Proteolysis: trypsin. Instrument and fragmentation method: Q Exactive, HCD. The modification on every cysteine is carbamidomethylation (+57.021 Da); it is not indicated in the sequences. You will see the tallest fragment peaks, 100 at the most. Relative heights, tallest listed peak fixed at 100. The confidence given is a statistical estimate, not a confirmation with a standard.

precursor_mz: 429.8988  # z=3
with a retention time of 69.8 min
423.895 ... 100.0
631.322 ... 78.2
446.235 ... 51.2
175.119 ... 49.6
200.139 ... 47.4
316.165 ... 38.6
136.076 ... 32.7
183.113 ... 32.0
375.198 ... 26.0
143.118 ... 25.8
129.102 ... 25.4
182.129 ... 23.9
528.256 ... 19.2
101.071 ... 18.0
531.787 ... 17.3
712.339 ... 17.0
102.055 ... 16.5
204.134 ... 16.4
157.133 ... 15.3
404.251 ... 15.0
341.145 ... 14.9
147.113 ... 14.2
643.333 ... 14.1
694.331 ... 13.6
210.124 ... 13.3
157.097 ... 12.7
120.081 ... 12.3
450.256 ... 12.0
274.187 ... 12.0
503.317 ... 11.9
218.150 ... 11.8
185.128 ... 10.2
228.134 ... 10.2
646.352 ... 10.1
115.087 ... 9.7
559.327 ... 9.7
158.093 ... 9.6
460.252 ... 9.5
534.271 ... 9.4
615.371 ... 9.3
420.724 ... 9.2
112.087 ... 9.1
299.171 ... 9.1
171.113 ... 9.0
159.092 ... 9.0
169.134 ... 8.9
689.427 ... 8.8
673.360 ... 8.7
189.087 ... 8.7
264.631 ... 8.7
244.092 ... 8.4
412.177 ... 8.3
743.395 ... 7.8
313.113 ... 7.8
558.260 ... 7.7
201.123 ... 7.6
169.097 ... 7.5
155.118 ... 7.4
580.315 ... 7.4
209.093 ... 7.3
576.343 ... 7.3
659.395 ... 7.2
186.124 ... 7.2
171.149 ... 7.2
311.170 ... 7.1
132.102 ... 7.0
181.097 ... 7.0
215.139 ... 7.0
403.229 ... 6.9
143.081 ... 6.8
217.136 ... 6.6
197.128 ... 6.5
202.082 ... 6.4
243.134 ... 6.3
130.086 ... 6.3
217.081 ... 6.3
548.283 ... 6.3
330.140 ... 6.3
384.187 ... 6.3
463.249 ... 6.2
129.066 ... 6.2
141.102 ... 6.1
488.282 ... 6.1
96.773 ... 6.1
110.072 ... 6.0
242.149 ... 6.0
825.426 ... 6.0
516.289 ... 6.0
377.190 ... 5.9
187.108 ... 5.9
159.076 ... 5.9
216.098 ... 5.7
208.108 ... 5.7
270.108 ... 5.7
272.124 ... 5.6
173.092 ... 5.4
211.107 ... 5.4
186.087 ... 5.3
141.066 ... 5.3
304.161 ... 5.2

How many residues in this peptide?
The peptide is 11 residues long.

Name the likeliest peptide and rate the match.
QPYRPSIAAER (confident)

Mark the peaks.
- y1, 175.119
- y2, 304.161
- y3, 375.198
- y4, 446.235
- y6, 646.352
- y8++, 450.256
- y9++, 531.787
- y10++, 580.315
- y1-NH3, 158.093
- b2-H2O, 208.108
- b2-NH3, 209.093
- b4-NH3, 528.256
- b4-NH3++, 264.631
- b6-NH3, 712.339
- b7-NH3, 825.426
- b10-H2O++, 548.283
- a1, 101.071
- p-H2O+++, 423.895
- internal AAE, 272.124
- immonium E, 102.055
- immonium R-NH3, 112.087
- immonium Y, 136.076

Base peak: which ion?
The ion p-H2O+++ accounts for m/z 423.895: the whole peptide after loss of water.

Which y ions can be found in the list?
y1, y2, y3, y4, y6, y8, y9 and y10.

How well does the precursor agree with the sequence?
Calculated m/z 429.8983 implies an error of +1.1 ppm.

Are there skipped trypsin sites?
The peptide contains none.